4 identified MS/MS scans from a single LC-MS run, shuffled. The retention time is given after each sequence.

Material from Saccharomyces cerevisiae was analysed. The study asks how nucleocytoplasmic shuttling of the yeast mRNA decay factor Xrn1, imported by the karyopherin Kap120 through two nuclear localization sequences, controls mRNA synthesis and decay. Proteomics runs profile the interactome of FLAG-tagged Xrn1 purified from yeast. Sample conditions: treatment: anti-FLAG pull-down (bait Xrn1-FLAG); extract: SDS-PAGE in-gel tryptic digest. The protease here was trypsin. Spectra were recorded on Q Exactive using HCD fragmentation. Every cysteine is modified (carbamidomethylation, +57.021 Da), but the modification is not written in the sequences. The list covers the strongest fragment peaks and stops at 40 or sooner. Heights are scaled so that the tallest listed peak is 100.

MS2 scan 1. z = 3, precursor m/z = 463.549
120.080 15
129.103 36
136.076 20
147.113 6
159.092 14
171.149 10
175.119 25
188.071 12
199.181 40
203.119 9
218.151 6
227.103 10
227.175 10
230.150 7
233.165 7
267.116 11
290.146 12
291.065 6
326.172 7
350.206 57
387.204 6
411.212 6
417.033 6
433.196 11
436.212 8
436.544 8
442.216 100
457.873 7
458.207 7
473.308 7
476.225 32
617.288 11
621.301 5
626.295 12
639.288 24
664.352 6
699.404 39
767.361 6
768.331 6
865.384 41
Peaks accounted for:
| m/z | ion |
|---|---|
| 175.119 | y1 +R |
| 290.146 | y2 +D |
| 476.225 | y3 +W |
| 639.288 | y4 +Y |
| 768.331 | y5 +E |
| 865.384 | y6 +P |
| 433.196 | y6++ |
| 621.301 | b5 |
| 267.116 | a2 |
| 442.216 | prec-CH4SO+++ |
| 457.873 | prec-NH3+++ |
| 120.080 | immonium F |
| 136.076 | immonium Y |
| 159.092 | immonium W |
| 458.207 | prec-NH3+++ isotope |
Assignment: M[+15.9949]FTKPEYWDR
Reliability: secure, 99%
RT: 75.1 min

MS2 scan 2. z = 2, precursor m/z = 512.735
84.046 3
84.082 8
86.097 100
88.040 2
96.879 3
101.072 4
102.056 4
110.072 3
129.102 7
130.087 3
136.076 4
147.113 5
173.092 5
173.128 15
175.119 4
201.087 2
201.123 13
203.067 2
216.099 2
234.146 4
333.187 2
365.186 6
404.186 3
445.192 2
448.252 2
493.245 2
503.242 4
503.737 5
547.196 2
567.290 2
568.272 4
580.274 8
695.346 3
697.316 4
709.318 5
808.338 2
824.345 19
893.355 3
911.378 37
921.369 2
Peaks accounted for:
| m/z | ion |
|---|---|
| 147.113 | y1 +K |
| 234.146 | y2 +S |
| 365.186 | y3 +M |
| 493.245 | y4 +Q |
| 580.274 | y5 +S |
| 709.318 | y6 +E |
| 824.345 | y7 +D |
| 911.378 | y8 +S |
| 201.123 | b2 +IS |
| 445.192 | b4 +DE |
| 129.102 | y1-H2O |
| 130.087 | y1-NH3 |
| 173.128 | a2 |
| 203.067 | internal SD |
| 216.099 | internal SQ |
| 84.046 | immonium E-H2O |
| 84.082 | immonium K-NH3 |
| 86.097 | immonium L/I |
| 88.040 | immonium D |
| 101.072 | immonium Q |
| 102.056 | immonium E |
Assignment: ISDESQMSK
Reliability: secure, 99%
RT: 48.1 min

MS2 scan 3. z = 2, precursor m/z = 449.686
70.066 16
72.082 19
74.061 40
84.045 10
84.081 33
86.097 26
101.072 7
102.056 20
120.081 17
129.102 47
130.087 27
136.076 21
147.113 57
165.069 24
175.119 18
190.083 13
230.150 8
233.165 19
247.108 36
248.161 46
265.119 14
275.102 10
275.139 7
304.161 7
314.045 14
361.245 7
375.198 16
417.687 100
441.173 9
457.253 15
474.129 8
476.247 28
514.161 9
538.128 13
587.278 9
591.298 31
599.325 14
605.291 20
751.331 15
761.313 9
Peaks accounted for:
| m/z | ion |
|---|---|
| 147.113 | y1 +K |
| 248.161 | y2 +T |
| 361.245 | y3 +I |
| 591.298 | y5 +DD |
| 751.331 | y6 +C |
| 538.128 | b4 |
| 129.102 | y1-H2O |
| 130.087 | y1-NH3 |
| 230.150 | y2-H2O |
| 474.129 | b4-CH4SO |
| 417.687 | prec-CH4SO++ |
| 441.173 | prec-NH3++ |
| 74.061 | immonium T |
| 84.081 | immonium K-NH3 |
| 86.097 | immonium L/I |
Assignment: M[+15.9949]CDDITK
Reliability: secure, 99%
RT: 46.2 min

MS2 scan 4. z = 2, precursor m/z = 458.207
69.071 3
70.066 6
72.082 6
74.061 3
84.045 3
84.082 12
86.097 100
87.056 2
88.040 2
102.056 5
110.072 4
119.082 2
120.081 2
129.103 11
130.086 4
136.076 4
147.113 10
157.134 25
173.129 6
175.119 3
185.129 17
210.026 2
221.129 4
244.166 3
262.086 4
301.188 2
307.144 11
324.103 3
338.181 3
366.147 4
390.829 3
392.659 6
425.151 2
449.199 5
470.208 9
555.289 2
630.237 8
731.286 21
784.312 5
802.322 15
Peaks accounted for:
| m/z | ion |
|---|---|
| 147.113 | y1 +K |
| 307.144 | y2 +C |
| 470.208 | y3 +Y |
| 630.237 | y4 +C |
| 731.286 | y5 +T |
| 366.147 | y5++ |
| 802.322 | y6 +A |
| 185.129 | b2 +IA |
| 129.103 | y1-H2O |
| 130.086 | y1-NH3 |
| 784.312 | y6-H2O |
| 392.659 | y6-H2O++ |
| 157.134 | a2 |
| 449.199 | prec-H2O++ |
| 262.086 | internal TC |
| 324.103 | internal CY |
| 425.151 | internal TCY |
| 74.061 | immonium T |
| 84.082 | immonium K-NH3 |
| 86.097 | immonium L/I |
| 136.076 | immonium Y |
Assignment: IATCYCK
Reliability: secure, 99%
RT: 53.9 min